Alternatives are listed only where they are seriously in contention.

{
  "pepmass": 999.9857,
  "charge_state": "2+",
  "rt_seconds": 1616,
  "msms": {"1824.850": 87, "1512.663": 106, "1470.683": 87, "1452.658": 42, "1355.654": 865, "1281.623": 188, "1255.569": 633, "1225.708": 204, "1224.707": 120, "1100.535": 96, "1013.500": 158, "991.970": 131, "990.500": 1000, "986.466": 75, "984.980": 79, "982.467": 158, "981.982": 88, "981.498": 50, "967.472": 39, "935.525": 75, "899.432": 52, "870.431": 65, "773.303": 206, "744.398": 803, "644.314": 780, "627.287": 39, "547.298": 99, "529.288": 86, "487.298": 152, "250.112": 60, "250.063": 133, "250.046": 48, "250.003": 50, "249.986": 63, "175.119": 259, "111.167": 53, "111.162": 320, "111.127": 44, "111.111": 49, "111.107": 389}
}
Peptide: GW[Oxidation]LRDPSASPGDAGEQAIR
Est. probability: 40%
Fragment matches: y(1) 175.119 | y(4) 487.298 | y(7) 744.398 | y(10) 1013.500 | y(11) 1100.535 | y(14) 1355.654 | y(15) 1470.683 | y(17)^2+ 870.431 | b(4) 529.288 | b(5) 644.314 | b(8) 899.432 | b(9) 986.466 | b(12) 1255.569 | b(15) 1512.663 | b(18) 1824.850 | y(15)-18 1452.658 | b(5)-17 627.287

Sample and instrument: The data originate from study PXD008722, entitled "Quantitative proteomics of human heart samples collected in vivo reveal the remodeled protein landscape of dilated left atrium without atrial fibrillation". The biological material was derived from Homo sapiens. Sample details: material: right atrium biopsy; clinical group: mitral valve regurgitation; fraction: 7. Protein cleavage by trypsin. Peptides were fragmented with HCD and the spectra were recorded on Q Exactive.